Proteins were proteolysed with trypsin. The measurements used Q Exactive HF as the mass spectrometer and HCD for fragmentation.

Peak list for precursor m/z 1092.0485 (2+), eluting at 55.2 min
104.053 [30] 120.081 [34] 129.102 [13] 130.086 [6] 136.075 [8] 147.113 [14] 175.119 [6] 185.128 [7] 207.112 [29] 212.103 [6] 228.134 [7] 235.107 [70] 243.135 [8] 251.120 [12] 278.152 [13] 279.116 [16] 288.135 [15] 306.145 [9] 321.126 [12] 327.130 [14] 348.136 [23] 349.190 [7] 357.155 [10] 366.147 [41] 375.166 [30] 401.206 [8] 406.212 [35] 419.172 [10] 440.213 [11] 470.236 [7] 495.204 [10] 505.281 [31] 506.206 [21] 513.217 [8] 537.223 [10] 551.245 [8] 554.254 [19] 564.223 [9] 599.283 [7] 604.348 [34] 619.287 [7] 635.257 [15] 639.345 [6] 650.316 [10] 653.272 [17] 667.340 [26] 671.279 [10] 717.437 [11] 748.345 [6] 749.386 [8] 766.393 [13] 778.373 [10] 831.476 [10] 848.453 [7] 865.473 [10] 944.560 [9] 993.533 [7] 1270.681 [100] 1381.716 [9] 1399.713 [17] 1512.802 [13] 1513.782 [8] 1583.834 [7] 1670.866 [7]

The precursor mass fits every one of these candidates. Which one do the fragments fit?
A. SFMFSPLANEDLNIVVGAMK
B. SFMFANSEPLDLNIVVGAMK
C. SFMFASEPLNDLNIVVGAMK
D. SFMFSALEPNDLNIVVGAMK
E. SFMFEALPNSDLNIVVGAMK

SFMFSALEPNDLNIVVGAMK, option D. Per candidate, the matched b and y ions number 14 for A, 13 for B, 15 for C, 18 for D and 13 for E.

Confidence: 99%
Fragment matches:
y1 147.113
y2 278.152
y3 349.190
y4 406.212
y5 505.281
y6 604.348
y7 717.437
y8 831.476
y9 944.560
y12 1270.681
y13 1399.713
y14 1512.802
y15 1583.834
y16 1670.866
b2 235.107
b3 366.147
b4 513.217
b6 671.279
y1-H2O 129.102
y1-NH3 130.086
y13-H2O 1381.716
b3-H2O 348.136
b4-H2O 495.204
b6-H2O 653.272
a2 207.112
internal AL 185.128
internal PN 212.103
internal LN 228.134
internal LE 243.135
internal FM-CO 251.120
internal FM 279.116
internal FSA-H2O 288.135
internal FSA 306.145
internal PND 327.130
internal SALE 401.206
internal PNDL 440.213
internal PNDLN 554.254
internal PNDLNI 667.340
imm. M 104.053
imm. F 120.081